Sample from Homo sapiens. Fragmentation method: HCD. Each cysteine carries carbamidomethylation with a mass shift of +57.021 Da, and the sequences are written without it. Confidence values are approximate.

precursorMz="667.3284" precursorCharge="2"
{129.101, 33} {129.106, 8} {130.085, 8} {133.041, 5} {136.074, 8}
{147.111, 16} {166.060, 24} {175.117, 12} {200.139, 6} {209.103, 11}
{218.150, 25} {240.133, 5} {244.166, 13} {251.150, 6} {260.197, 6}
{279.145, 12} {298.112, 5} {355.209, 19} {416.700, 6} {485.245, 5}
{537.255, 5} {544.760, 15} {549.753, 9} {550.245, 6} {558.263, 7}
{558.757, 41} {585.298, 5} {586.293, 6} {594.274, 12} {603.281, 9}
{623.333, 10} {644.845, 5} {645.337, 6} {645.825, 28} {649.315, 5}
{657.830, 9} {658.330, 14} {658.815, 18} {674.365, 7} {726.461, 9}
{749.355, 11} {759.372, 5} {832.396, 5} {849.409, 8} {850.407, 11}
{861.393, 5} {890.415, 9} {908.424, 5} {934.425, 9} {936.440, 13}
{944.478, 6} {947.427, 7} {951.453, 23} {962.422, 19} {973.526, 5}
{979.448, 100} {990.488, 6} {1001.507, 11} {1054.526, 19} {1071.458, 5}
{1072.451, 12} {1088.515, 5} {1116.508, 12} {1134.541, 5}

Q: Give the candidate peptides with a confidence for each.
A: [Carbamyl]-RDAVTYTEHAK (prob. 99%)

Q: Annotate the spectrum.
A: 147.111 y1 | 218.150 y2 | 355.209 y3 | 585.298 y5 | 849.409 y7 | 1134.541 y10 | 485.245 b4 | 586.293 b5 | 749.355 b6 | 850.407 b7 | 979.448 b8 | 1116.508 b9 | 558.757 b9(2+) | 594.274 b10(2+) | 129.101 y1-H2O | 130.085 y1-NH3 | 200.139 y2-H2O | 1001.507 y9-H2O | 298.112 b2-NH3 | 832.396 b7-H2O | 416.700 b7-H2O(2+) | 962.422 b8-NH3 | 549.753 b9-H2O(2+) | 550.245 b9-NH3(2+) | 951.453 a8 | 1088.515 a9 | 658.330 p-H2O(2+) | 658.815 p-NH3(2+) | 209.103 internal-HA | 136.074 Imm-Y

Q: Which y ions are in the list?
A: y1, y2, y3, y5, y7 and y10.

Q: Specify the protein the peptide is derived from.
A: Histone H4 (H4C1, P62805), residues 68 to 78.

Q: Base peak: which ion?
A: What appears at m/z 979.448 is b8, namely the first 8 residues (RDAVTYTE), charge 1+.